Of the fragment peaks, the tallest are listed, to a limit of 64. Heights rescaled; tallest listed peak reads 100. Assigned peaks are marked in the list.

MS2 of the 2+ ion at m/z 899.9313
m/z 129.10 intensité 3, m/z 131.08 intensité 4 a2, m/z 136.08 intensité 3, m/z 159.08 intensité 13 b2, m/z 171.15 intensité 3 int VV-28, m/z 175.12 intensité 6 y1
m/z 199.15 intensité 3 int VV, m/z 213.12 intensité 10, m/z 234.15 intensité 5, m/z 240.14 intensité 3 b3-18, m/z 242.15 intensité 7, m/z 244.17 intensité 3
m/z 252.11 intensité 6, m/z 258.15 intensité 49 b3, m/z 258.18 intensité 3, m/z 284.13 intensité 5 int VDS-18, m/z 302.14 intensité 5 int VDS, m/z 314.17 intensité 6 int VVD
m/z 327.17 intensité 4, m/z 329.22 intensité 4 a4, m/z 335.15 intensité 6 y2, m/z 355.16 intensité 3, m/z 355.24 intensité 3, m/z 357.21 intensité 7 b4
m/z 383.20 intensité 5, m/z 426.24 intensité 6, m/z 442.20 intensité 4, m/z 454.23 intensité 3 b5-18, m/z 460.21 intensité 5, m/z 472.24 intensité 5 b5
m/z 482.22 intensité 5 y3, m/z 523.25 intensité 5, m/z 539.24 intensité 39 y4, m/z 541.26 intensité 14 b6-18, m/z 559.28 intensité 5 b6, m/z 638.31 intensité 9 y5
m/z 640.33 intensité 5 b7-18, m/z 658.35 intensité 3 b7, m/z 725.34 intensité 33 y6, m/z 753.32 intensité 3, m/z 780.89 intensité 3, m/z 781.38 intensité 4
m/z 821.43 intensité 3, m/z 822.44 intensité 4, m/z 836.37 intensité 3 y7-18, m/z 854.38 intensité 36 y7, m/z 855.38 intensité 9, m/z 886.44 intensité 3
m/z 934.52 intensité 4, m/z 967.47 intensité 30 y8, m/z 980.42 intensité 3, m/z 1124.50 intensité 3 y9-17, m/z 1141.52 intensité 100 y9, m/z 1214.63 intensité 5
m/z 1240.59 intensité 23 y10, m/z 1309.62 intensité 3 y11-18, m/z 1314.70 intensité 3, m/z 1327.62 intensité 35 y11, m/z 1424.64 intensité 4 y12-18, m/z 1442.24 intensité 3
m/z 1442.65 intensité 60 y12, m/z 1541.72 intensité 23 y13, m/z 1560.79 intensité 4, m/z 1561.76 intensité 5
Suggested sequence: SAVVDSVC(pam)LESVGFC(cam)R
Conf.: 90%
Formula: C75H123N21O26S2
Monoisotopic mass: 1797.8390 Da
Mass error: +5.1 ppm
Protein match: Guanine nucleotide-binding protein subunit beta-like protein 1 (GNB1L, Q9BYB4)
Measured neutral mass: 1797.848 Da

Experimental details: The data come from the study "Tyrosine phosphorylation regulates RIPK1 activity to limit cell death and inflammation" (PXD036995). Source organism: Homo sapiens. Experimental condition: strain: HEK293T; material: cells; genotype: overexpression of Flag-tagged human RIPK1; treatment: anti-Flag pull-down of Flag-RIPK1; extract: anti-Flag immunoprecipitate, in-gel tryptic digest. Protease: trypsin. Recorded with HCD fragmentation (instrument: Orbitrap Fusion).